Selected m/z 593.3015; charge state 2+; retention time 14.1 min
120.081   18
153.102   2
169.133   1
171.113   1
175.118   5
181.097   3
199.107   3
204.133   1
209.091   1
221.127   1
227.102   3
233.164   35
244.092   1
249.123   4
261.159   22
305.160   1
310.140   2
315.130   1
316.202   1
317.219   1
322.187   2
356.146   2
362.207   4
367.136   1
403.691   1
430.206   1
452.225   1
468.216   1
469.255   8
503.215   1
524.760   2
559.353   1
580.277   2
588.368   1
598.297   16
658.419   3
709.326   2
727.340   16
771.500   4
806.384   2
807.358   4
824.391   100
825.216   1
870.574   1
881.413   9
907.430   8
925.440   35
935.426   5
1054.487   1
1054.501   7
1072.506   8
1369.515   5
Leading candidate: LFTPEEFFR 0.99
PTMs: none
Precursor error: +1.5 ppm
Bond coverage: 8 of 8
Observed mass: 1184.588 Da
Interpreted peaks:
120.081   18 = imm(F)
153.102   2 = ?
169.133   1 = ?
171.113   1 = int TP-CO
175.118   5 = y1
181.097   3 = int TP-H2O
199.107   3 = int TP
204.133   1 = ?
209.091   1 = int PE-H2O
221.127   1 = int FT-CO
227.102   3 = int PE
233.164   35 = a2
244.092   1 = ?
249.123   4 = int FT
261.159   22 = b2
305.160   1 = y2-NH3
310.140   2 = ?
315.130   1 = ?
316.202   1 = ?
317.219   1 = ?
322.187   2 = y2
356.146   2 = int PEE
362.207   4 = b3
367.136   1 = ?
403.691   1 = y6-H2O++
430.206   1 = ?
452.225   1 = y3-NH3
468.216   1 = ?
469.255   8 = y3
503.215   1 = int PEEF
524.760   2 = ?
559.353   1 = ?
580.277   2 = ?
588.368   1 = ?
598.297   16 = y4
658.419   3 = ?
709.326   2 = y5-H2O
727.340   16 = y5
771.500   4 = ?
806.384   2 = y6-H2O
807.358   4 = y6-NH3
824.391   100 = y6
825.216   1 = ?
870.574   1 = ?
881.413   9 = ?
907.430   8 = y7-H2O
925.440   35 = y7
935.426   5 = ?
1054.487   1 = ?
1054.501   7 = y8-H2O
1072.506   8 = y8
1369.515   5 = ?

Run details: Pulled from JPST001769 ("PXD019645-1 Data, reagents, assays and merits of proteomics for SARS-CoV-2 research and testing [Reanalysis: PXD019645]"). Proteolysis was carried out with trypsin. The measurements were made on Orbitrap Fusion Lumos.